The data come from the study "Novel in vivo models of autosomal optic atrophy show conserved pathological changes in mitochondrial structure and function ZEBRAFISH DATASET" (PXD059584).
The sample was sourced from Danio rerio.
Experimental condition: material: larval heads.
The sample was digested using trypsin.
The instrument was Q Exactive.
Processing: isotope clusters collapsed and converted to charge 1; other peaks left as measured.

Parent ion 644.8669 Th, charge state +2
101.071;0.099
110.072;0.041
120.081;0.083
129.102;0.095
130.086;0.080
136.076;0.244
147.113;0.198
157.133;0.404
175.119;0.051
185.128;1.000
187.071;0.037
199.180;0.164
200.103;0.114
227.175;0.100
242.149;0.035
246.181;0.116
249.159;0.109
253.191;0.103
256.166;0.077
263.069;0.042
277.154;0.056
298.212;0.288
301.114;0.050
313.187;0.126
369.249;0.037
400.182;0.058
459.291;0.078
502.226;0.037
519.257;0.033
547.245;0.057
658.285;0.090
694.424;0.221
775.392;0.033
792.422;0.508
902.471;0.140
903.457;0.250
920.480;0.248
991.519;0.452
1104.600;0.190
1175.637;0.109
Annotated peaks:
- 147.11: y1
- 246.18: y2
- 459.29: y4
- 792.42: y7
- 920.48: y8
- 991.52: y9
- 1104.60: y10
- 1175.64: y11
- 185.13: b2
- 298.21: b3
- 369.25: b4
- 129.10: y1-H2O
- 130.09: y1-NH3
- 775.39: y7-NH3
- 902.47: y8-H2O
- 903.46: y8-NH3
- 157.13: a2
- 187.07: int(GE)
- 200.10: int(AQ)
- 256.17: int(ALA)
- 301.11: int(GEN)
- 313.19: int(LAQ)
- 400.18: int(GENV)
- 101.07: Q immonium
- 120.08: F immonium
Likeliest peptide: IALAQFGENVVK (0.99)
Theoretical neutral mass: 1287.7187 Da; Precursor mass error: +0.4 ppm; Intensity explained: 78%; Cleavages seen: 8 of 11; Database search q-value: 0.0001; Measured neutral mass: 1287.719 Da; Residues the ladder does not order: F6-E8, N9-V10